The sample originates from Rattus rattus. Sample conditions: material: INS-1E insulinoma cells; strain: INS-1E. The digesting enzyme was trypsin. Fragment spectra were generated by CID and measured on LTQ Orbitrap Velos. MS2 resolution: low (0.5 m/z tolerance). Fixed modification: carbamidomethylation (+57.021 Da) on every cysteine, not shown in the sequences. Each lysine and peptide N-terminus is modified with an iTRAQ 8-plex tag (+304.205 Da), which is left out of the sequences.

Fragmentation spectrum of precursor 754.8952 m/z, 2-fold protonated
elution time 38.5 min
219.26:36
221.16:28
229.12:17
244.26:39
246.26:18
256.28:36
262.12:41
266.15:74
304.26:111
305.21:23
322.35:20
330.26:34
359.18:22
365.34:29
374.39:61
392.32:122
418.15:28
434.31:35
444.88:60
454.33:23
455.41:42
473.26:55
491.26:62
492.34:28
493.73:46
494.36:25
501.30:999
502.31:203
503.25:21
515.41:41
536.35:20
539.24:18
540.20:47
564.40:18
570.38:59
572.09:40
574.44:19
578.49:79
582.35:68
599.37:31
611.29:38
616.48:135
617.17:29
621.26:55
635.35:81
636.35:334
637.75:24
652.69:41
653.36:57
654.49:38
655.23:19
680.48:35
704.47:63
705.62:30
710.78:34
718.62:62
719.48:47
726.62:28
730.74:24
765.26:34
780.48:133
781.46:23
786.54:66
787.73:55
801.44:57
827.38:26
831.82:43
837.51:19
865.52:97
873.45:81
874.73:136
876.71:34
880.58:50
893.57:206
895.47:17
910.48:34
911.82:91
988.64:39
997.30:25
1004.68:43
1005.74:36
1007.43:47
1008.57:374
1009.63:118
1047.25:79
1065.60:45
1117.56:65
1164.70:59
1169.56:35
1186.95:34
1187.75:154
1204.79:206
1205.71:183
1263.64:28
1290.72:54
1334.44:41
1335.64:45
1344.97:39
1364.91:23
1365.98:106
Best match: SEDSGLDGVVAR
Estimated confidence: very high
Formula: C55[13C]7H105N18[15N]O24 | Monoisotopic mass: 1507.7785 Da | Precursor error: -1.8 ppm | Explained intensity: 46% | Cleavages seen: 10 of 11 | Protein: Ubiquitin carboxyl-terminal hydrolase 19 (Usp19, Q6J1Y9) | Location: 473-484 | Neutral mass: 1507.776 Da
Peak labels: 246.26 is y2, 501.30 is y5, 616.48 is y6, 365.34 is y7²⁺, 786.54 is y8, 873.45 is y9, 988.64 is y10, 1117.56 is y11, 392.32 is b1, 636.35 is b3, 780.48 is b5, 893.57 is b6, 1008.57 is b7, 1065.60 is b8, 1164.70 is b9, 1263.64 is b10, 599.37 is y6-NH3, 865.52 is a6, 502.31 is y5 M+1, 781.46 is b5 M+1, 1009.63 is b7 M+1